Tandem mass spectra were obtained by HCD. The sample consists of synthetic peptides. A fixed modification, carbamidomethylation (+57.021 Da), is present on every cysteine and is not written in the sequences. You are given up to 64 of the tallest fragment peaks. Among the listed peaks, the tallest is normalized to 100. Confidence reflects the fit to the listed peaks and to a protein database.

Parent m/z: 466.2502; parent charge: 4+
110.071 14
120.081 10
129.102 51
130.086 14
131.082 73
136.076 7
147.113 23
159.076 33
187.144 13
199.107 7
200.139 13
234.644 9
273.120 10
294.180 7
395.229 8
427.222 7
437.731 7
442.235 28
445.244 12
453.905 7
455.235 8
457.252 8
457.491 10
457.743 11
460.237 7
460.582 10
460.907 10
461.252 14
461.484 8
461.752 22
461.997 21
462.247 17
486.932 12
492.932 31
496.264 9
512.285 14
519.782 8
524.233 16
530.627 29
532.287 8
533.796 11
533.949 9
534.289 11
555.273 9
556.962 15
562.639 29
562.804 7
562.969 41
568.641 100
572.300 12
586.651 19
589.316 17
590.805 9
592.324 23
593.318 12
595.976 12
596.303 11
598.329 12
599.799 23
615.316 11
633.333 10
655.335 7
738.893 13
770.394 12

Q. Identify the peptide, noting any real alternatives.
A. SANLIRHQATHTHTFK [confident]

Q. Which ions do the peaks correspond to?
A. 147.113 y(1), 294.180 y(2), 395.229 y(3), 532.287 y(4), 633.333 y(5), 770.394 y(6), 455.235 y(11)³⁺, 738.893 y(12)²⁺, 492.932 y(12)³⁺, 530.627 y(13)³⁺, 568.641 y(14)³⁺, 592.324 y(15)³⁺, 159.076 b(2), 273.120 b(3), 129.102 y(1)-H2O, 130.086 y(1)-NH3, 427.222 y(7)-H2O²⁺, 131.082 a(2), 461.752 prec-H2O⁴⁺, 461.997 prec-NH3⁴⁺, 110.071 H immonium, 120.081 F immonium, 462.247 prec-NH3⁴⁺ 13C

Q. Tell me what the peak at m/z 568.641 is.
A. The peak at m/z 568.641 belongs to y(14)³⁺, i.e. the last 14 residues (NLIRHQATHTHTFK), charge 3+.

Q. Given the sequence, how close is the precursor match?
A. Calculated m/z 466.2500 implies an error of +0.5 ppm.

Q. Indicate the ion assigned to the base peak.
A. The peak at m/z 568.641 is assigned to y(14)³⁺, which represents the last 14 residues (NLIRHQATHTHTFK), charge 3+.